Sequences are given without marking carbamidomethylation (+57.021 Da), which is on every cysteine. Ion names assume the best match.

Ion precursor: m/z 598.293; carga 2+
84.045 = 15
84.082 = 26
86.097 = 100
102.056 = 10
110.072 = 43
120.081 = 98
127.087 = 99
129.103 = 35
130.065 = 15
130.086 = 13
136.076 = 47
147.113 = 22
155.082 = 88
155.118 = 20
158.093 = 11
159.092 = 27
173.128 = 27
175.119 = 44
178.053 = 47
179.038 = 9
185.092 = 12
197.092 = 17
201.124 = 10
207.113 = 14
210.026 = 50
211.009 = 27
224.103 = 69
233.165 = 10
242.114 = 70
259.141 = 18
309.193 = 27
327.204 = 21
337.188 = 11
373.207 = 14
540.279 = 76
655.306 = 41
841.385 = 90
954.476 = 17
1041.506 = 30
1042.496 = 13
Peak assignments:
y1 +R: 175.119
y4 +TYT: 540.279
y5 +D: 655.306
y6 +W: 841.385
y7 +I: 954.476
y8 +S: 1041.506
b2 +GP: 155.082
b3 +S: 242.114
y1-NH3: 158.093
y2-NH3: 259.141
b3-H2O: 224.103
b4-H2O: 337.188
a2: 127.087
internal SI-CO: 173.128
internal PS: 185.092
internal SI: 201.124
immonium L/I: 86.097
immonium Y: 136.076
immonium W: 159.092
Candidate: GPSIWDTYTR (0.99)
Chemical formula: C54H78N14O17 | Calculated mass: 1194.5669 Da | Backbone bonds with an ion: 6 of 9

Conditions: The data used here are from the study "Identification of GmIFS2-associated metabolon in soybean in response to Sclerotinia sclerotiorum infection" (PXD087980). Sample from Glycine max. The sample: strain: Williams 82; material: stem; genotype: GmIFS2-YFP transgenic; treatment: Sclerotinia sclerotiorum infection; extract: anti-GFP co-immunoprecipitation. Proteolytic enzyme: trypsin. Mass spectrometer used: Q Exactive.